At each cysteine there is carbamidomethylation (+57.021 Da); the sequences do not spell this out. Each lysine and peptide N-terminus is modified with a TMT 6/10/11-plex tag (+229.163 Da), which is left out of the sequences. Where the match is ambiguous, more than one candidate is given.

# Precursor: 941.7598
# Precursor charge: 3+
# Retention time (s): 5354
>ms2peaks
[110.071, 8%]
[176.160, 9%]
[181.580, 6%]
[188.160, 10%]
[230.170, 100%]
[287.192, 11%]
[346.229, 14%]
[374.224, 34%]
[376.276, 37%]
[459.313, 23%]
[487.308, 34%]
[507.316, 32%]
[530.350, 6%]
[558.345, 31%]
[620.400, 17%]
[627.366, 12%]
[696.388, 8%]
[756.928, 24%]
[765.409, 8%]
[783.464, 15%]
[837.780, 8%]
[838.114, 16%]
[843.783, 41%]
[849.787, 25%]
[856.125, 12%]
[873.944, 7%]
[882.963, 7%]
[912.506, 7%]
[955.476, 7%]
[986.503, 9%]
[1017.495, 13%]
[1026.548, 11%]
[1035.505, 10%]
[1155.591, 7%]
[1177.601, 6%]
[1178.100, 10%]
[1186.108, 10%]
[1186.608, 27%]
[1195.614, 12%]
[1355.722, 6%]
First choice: GSIAS[+79.9663]S[+79.9663]S[+79.9663]HDKENEYIMK (confident)
Elemental formula: C103[13C]12H189N25[15N]3O45P3S; Calculated monoisotopic mass: 2822.2609 Da; Error: -1.2 ppm; From protein: CCAAT-box DNA binding protein subunit B (PF3D7_0618000, C6KT20); Protein positions: 294-310; Organism: Plasmodium falciparum; Precursor neutral mass: 2822.258 Da; Stretches of unproven order: H8-D9
Interpreted peaks: [(376.276, "y1"), (507.316, "y2"), (620.400, "y3"), (783.464, "y4"), (912.506, "y5"), (1026.548, "y6"), (1155.591, "y7"), (756.928, "y8++"), (882.963, "y10++"), (287.192, "b1"), (374.224, "b2"), (487.308, "b3"), (558.345, "b4"), (627.366, "b5-H3PO4"), (346.229, "a2"), (459.313, "a3"), (530.350, "a4"), (110.071, "immonium H"), (230.170, "cleaved tag")]

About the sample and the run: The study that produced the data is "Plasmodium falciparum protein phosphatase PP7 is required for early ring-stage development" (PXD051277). Sample species: Plasmodium falciparum 3D7. Protease for the digest: trypsin. Fragmentation: HCD; instrument: Orbitrap Eclipse.